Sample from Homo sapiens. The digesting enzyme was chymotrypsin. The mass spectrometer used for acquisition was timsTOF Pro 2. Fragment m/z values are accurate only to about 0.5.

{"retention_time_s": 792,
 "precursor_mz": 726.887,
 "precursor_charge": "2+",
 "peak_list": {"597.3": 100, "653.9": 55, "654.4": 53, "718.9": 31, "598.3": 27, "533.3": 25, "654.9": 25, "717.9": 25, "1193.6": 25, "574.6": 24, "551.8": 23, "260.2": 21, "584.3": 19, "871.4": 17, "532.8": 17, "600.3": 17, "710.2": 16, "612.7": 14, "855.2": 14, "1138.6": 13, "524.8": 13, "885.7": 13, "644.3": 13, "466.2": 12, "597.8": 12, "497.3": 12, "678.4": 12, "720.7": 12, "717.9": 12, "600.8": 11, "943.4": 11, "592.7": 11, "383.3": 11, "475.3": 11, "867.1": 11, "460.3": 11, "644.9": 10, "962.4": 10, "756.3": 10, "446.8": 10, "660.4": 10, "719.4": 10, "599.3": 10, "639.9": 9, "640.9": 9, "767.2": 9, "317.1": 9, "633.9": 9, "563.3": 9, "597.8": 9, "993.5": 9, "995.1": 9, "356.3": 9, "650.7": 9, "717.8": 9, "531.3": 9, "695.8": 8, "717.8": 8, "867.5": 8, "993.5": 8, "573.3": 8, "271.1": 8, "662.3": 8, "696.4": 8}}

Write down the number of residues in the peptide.
Length: 12 residues.

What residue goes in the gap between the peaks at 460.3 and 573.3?
The gap comes to 113.0. The residue that fits is leucine or isoleucine (L/I), residue mass 113.1.

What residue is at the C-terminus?
It is glutamine (Q).

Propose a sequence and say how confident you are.
  KKVHEEEIAELQ (0.99)

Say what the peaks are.
  597.3 b10(2+)
  653.9 b11(2+) or y11-18(2+)
  717.9 precursor-18(2+)
  1193.6 b10
  260.2 y2
  943.4 y8-17
  475.3 b4-18
  460.3 y4
  993.5 b8
  356.3 b3
  573.3 y5

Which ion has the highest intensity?
At m/z 597.3: b10(2+), corresponding to the first 10 residues (KKVHEEEIAE), charge 2+.

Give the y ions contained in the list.
y2, y4 and y5.

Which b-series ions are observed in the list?
b3, b8 and b10.